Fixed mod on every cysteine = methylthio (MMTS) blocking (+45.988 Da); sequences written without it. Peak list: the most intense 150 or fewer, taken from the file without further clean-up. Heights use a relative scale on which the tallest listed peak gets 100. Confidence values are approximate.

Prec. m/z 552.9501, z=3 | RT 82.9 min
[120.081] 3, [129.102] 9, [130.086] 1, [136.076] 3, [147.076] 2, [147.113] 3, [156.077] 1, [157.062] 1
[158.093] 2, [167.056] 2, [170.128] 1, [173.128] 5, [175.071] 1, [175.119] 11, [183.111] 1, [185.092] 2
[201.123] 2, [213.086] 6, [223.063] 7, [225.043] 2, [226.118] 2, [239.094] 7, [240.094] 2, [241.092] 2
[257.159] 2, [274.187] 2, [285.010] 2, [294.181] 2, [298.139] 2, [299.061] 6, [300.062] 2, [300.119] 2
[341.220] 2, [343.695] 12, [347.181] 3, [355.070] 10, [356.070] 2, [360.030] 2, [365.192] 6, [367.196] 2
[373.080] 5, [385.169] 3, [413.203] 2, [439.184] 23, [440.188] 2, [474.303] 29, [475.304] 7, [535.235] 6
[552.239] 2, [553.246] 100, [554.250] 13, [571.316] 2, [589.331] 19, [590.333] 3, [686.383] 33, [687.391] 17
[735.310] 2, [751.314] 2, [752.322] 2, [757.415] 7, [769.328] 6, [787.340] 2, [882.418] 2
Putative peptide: NLHM[Oxidation]TSSLAPDSLVR (0.99)
Calculated mass: 1655.8301 Da
Precursor mass error: -1.0 ppm
Intensity explained: 46%
Measured neutral mass: 1655.828 Da
Explained peaks:
175.119,y1+
274.187,y2+
474.303,y4+
589.331,y5+
686.383,y6+
343.695,y6++
757.415,y7+
365.192,b3+
787.340,b7+
158.093,y1-NH3+
257.159,y2-NH3+
571.316,y5-H2O+
347.181,b3-H2O+
298.139,b5-H2O++
769.328,b7-H2O+
385.169,b7-H2O++
882.418,b8-H2O+
147.076,internal-SS-CO
157.062,internal-SS-H2O
173.128,internal-SL-CO
175.071,internal-SS
183.111,internal-SL-H2O
185.092,internal-PD-CO
201.123,internal-SL
213.086,internal-PD
300.119,internal-PDS
413.203,internal-PDSL
475.304,y4+ isotope
590.333,y5+ isotope
687.391,y6+ isotope

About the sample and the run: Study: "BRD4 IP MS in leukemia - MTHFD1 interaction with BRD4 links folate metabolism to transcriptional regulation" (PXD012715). Taxon: Homo sapiens. The sample was digested using trypsin. Instrument used: Q Exactive. Fragmentation used: HCD.